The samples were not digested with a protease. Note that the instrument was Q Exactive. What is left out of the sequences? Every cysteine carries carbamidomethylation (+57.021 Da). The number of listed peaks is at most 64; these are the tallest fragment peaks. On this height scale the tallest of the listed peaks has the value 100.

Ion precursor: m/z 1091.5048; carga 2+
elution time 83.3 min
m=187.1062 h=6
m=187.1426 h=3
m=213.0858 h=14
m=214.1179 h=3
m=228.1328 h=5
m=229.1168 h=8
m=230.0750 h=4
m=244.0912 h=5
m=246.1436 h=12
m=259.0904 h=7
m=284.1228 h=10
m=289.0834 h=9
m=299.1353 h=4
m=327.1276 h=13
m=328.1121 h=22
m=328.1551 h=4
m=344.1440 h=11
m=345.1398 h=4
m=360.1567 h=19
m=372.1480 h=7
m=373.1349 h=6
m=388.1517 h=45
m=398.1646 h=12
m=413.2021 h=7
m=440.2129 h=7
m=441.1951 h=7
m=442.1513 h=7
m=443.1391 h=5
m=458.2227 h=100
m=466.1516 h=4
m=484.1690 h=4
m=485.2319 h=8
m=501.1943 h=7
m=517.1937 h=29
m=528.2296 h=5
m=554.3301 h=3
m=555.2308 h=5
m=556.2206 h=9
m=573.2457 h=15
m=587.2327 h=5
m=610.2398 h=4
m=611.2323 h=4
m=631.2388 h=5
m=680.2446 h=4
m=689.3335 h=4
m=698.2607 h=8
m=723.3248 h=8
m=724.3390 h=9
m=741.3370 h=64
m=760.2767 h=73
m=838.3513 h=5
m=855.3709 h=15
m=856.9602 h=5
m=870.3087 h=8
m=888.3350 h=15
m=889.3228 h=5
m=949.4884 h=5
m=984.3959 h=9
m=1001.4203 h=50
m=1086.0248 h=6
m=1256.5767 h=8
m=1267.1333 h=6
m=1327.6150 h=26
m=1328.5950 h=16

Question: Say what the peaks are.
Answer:
| m/z | ion |
|---|---|
| 246.14 | y2 +NL |
| 458.22 | y4 +PD |
| 573.25 | y5 +D |
| 741.34 | y7 +PA |
| 289.08 | b2 +[Acetyl]-MD |
| 388.15 | b3 +V |
| 517.19 | b4 +E |
| 631.24 | b5 +N |
| 760.28 | b6 +E |
| 888.34 | b7 +Q |
| 1001.42 | b8 +I |
| 1327.62 | b11 +LNV |
| 228.13 | y2-18 |
| 229.12 | y2-17 |
| 344.14 | y3-17 |
| 440.21 | y4-18 |
| 441.20 | y4-17 |
| 556.22 | y5-17 |
| 723.32 | y7-18 |
| 838.35 | y8-17 |
| 984.40 | b8-17 |
| 360.16 | a3 |
| 213.09 | internal DP |
| 214.12 | internal NV |
| 230.08 | internal DN |
| 244.09 | internal EN |
| 284.12 | internal PAD |
| 327.13 | internal PDN |
| 328.11 | internal DPD |
| 372.15 | internal NEQ |
| 373.13 | internal ENE |
| 398.16 | internal NPAD |
| 442.15 | internal DPDN |
| 485.23 | internal NEQI |
| 501.19 | internal ENEQ |
| 610.24 | internal PADPDN |

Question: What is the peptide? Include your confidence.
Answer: {"[Acetyl]-MDVENEQILNVNPADPDNL": "99%"}

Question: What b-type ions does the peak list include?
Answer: b2, b3, b4, b5, b6, b7, b8 and b11.

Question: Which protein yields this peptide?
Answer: Programmed cell death protein 4 (PDCD4, Q53EL6, Homo sapiens), residues 1 to 19.

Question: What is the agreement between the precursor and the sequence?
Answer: Error +2.5 ppm vs. calculated m/z 1091.5021.